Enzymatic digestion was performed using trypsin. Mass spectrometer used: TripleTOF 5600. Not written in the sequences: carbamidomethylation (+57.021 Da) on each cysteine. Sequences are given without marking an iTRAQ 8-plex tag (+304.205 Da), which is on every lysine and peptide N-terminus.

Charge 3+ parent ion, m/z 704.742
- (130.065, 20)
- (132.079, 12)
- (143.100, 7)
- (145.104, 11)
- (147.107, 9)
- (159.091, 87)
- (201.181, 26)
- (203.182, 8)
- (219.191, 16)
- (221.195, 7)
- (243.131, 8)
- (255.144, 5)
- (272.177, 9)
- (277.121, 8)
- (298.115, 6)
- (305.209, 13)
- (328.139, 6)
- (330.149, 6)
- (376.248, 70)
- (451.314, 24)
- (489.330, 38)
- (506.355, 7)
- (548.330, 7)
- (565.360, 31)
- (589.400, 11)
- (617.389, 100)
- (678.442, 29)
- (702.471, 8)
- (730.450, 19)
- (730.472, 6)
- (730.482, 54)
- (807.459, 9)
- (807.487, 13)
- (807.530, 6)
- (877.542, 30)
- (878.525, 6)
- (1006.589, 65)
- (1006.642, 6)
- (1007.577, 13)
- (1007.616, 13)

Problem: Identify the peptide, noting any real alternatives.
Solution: ALQLFEWLELNK
Match confidence: very high, 99%

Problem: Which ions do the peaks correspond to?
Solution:
451.31,y(1) +K
565.36,y(2) +N
678.44,y(3) +L
807.49,y(4) +E
376.25,b(1) +A
489.33,b(2) +L
617.39,b(3) +Q
730.47,b(4) +L
877.54,b(5) +F
1006.59,b(6) +E
548.33,y(2)-NH3
589.40,a(3)
243.13,int LE
159.09,imm W
305.21,intact tag

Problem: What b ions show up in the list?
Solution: b1, b2, b3, b4, b5 and b6.

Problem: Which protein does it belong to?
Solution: Pentacotripeptide-repeat region of PRORP domain-containing protein (Ahy_A02g007817, A0A445EDI2), residues 356 to 367; it is shared, with other genes numbering 1.

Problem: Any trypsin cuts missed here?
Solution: Zero missed sites.